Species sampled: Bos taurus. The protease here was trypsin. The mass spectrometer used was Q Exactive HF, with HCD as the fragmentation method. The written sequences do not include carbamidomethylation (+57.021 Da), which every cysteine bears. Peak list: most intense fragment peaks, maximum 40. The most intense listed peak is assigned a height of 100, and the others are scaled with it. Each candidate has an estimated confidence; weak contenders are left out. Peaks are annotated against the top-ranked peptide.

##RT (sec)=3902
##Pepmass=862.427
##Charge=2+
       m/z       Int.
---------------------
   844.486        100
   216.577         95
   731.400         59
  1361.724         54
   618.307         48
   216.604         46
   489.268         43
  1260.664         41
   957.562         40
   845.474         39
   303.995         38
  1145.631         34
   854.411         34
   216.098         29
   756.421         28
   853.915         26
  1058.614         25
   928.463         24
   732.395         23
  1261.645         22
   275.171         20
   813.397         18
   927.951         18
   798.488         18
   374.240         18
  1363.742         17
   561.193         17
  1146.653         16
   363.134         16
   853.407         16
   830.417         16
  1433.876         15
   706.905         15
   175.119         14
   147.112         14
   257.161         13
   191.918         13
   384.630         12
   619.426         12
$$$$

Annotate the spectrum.
147.11  y(1)
216.10  b(2)
257.16  y(2)-H2O
275.17  y(2)
363.13  b(3)
374.24  y(3)
489.27  y(4)
561.19  b(5)-H2O
618.31  y(5)
731.40  y(6)
844.49  y(7)
853.41  prec-H2O++
853.92  prec-NH3++
854.41  prec-NH3++ isotope
957.56  y(8)
1058.61  y(9)
1145.63  y(10)
1260.66  y(11)
1361.72  y(12)

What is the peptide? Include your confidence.
NTM[Oxidation]TDSTILLEDVQK
Confidence in the match: 99%

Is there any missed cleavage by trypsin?
No.

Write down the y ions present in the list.
y1, y2, y3, y4, y5, y6, y7, y8, y9, y10, y11 and y12.